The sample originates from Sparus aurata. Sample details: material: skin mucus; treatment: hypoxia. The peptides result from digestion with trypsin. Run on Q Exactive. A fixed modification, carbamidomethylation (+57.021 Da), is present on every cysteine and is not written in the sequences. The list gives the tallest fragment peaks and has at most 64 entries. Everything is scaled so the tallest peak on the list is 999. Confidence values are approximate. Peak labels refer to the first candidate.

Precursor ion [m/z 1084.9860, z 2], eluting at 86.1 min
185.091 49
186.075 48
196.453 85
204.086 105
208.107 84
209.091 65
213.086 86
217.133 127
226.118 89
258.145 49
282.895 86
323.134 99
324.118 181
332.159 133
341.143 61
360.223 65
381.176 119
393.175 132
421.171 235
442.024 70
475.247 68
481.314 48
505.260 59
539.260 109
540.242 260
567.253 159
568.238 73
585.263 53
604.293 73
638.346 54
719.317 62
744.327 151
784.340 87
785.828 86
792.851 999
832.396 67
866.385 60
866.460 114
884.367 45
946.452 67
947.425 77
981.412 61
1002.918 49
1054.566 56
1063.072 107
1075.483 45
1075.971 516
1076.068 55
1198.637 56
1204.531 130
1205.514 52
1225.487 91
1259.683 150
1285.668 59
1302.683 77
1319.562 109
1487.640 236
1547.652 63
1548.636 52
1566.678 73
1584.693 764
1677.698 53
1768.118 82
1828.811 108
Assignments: 185.09 -> internal PD-28, 208.11 -> b2-18, 209.09 -> b2-17, 213.09 -> internal PD, 226.12 -> b2, 323.13 -> b3-18, 324.12 -> b3-17, 341.14 -> b3, 360.22 -> y3, 381.18 -> internal PPAD, 421.17 -> b4-17, 475.25 -> y4, 567.25 -> b5-18, 568.24 -> b5-17, 585.26 -> b5, 604.29 -> y5, 719.32 -> y6, 744.33 -> y13^2, 784.34 -> y14-17^2, 792.85 -> y14^2, 832.40 -> y7, 866.39 -> y15^2, 946.45 -> y8, 947.43 -> b9-18, 1075.48 -> y9, 1075.97 -> precursor-18^2, 1204.53 -> y10, 1205.51 -> b11-18, 1319.56 -> y11, 1487.64 -> y13, 1547.65 -> b14-18, 1548.64 -> b14-17, 1566.68 -> y14-18, 1584.69 -> y14, 1677.70 -> b15-17, 1828.81 -> y16
ID: QPDPFPPADEENLDEDNVK (0.99)
PTMs: none; Chemical formula: C93H137N23O37; Error: +1.3 ppm; Matched intensity: 68%; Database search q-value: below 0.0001; Source protein: Caspase a (LOC115594230, A0A671UXN2); Protein's organism: Sparus aurata; Observed mass: 2167.957 Da; Stretches of unproven order: Q1-P2, P7-A8, N17-K19